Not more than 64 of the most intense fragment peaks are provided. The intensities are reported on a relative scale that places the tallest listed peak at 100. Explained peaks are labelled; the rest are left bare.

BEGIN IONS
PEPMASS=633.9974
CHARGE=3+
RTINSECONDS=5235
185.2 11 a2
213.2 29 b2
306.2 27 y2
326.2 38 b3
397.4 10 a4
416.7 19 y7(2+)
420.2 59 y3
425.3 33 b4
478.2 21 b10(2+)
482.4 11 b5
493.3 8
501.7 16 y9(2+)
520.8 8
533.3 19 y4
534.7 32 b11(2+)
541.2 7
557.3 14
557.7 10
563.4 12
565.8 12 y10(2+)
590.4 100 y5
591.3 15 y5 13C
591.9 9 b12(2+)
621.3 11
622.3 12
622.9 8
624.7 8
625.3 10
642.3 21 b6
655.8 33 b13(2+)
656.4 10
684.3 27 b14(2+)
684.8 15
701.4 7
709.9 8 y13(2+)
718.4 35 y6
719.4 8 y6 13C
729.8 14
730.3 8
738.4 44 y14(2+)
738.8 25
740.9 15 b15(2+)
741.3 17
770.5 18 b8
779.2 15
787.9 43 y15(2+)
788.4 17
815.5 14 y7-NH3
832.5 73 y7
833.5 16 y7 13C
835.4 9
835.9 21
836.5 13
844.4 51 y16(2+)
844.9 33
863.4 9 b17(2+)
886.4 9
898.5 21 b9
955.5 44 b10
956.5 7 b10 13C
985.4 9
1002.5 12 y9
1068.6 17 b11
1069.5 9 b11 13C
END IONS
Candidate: IVIVGC[+57.0215]GAQGLNQGLNMR (confident, 99%)
Modified residues: carbamidomethylation on C6
Theoretical neutral mass: 1898.9819 Da
Precursor mass error: -6.0 ppm
Explained intensity: 75%
Bonds covered: 15 of 17
Protein: Acetohydroxy-acid reductoisomerase (AB1Y20_017061, A0AB34I7U5)
Residues: 42-59
Taxon: Prymnesium parvum
Observed mass: 1898.970 Da
Residues the ladder does not order: I1-V2, G7-A8

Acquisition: Species: Prymnesium parvum. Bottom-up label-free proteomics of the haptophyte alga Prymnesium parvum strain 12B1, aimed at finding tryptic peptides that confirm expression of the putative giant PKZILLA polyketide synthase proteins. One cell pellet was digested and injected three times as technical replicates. Cleavage enzyme: trypsin. Which instrument and fragmentation? Orbitrap Fusion and CID. MS2 resolution: low (0.5 m/z tolerance).